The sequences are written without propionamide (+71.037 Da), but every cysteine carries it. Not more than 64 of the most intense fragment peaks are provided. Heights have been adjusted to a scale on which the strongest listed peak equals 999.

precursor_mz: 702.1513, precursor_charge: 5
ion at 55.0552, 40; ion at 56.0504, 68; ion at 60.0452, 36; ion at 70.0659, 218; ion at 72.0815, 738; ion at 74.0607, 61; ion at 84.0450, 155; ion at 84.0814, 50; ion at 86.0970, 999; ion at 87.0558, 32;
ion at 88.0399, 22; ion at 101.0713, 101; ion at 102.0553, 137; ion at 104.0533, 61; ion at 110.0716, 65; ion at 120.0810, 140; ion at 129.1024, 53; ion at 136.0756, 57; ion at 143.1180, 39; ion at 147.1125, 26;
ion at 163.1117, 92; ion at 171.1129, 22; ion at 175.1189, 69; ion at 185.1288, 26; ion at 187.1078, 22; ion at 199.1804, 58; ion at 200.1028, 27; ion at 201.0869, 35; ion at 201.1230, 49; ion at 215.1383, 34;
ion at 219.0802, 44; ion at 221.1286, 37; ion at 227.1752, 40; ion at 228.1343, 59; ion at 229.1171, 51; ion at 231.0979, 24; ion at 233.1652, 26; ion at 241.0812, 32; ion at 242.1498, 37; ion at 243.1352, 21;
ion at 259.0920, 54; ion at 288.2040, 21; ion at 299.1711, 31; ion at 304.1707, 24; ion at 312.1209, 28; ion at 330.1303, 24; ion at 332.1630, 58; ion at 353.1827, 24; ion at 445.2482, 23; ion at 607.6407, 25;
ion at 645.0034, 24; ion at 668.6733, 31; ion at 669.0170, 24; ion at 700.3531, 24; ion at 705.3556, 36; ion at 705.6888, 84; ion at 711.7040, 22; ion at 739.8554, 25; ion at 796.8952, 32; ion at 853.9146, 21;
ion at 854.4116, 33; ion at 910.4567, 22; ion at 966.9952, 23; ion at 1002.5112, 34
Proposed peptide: M[Oxidation]ALIQMGSVEEAVQALIDLHNHDLGENHHLR - fairly confident, 90%
Elemental formula: C149H240N46O48S2
Precursor error: +0.2 ppm
Explained intensity: 74%
Bond coverage: 10 of 30
Protein match: Polypyrimidine tract-binding protein 1 (PTBP1, P26599)
Location: 519-549
Organism: Homo sapiens
Neutral mass: 3505.720 Da
Fragment annotation: y1+ (175.1189), y2+ (288.2040), y12++ (739.8554), y14++ (853.9146), y15++ (910.4567), y16++ (966.9952), y16+++ (645.0034), y17++ (1002.5112), y17+++ (668.6733), b2+ (219.0802), b3+ (332.1630), b4+ (445.2482), a3+ (304.1707), internal AV-CO (143.1180), internal AV (171.1129), internal AL (185.1288), internal SV (187.1078), internal LI-CO (199.1804), internal QA (200.1028), internal EA (201.0869), internal VE-CO (201.1230), internal LI (227.1752), internal VQ (228.1343), internal VE (229.1171), internal EE-CO (231.0979), internal EE-H2O (241.0812), internal IQ (242.1498), internal EE (259.0920), internal AVQ (299.1711), internal EEA-H2O (312.1209), internal EEA (330.1303), imm(S) (60.0452), imm(V) (72.0815), imm(E-H2O) (84.0450), imm(L/I) (86.0970), imm(N) (87.0558), imm(D) (88.0399), imm(Q) (101.0713), imm(E) (102.0553), imm(M) (104.0533), imm(H) (110.0716), y14++ iso1 (854.4116)

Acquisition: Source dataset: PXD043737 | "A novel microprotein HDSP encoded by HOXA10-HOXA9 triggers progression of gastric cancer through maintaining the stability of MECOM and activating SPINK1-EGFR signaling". organism=Homo sapiens. Proteolytic enzyme: trypsin. The peptide ions were fragmented by HCD; the mass spectrometer was Q Exactive HF.